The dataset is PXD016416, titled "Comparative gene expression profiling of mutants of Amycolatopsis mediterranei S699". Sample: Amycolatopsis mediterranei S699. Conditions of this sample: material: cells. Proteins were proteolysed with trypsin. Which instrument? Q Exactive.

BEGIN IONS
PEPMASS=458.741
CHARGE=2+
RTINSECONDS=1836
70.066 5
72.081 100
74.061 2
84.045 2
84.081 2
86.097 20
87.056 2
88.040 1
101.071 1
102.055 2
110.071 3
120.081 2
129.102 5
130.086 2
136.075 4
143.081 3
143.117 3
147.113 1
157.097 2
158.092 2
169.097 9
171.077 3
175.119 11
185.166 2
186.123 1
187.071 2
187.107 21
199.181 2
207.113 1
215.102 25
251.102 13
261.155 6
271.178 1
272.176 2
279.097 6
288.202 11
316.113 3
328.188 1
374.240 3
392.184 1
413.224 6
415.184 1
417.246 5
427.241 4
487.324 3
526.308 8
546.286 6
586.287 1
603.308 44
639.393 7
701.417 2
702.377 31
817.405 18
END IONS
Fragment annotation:
  175.119 y1
  288.202 y2
  417.246 y3
  546.286 y4
  603.308 y5
  702.377 y6
  817.405 y7
  215.102 b2
  158.092 y1-NH3
  271.178 y2-NH3
  586.287 y5-NH3
  187.107 a2
  129.102 int VG-CO
  157.097 int VG
  187.071 int GE
  316.113 int GEE
  415.184 int VGEE
  72.081 Imm-V
  84.045 Imm-E-H2O
  86.097 Imm-L/I
  88.040 Imm-D
  102.055 Imm-E
Peptide matches:
1. VDVGEEIR: firm
PTMs: none | Chemical formula: C38H65N11O15 | Calculated mass: 915.4662 Da | Share of listed intensity explained: 74% | Backbone bonds with an ion: 7 of 7 | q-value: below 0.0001 | Taxon: Amycolatopsis mediterranei | Neutral mass: 915.467 Da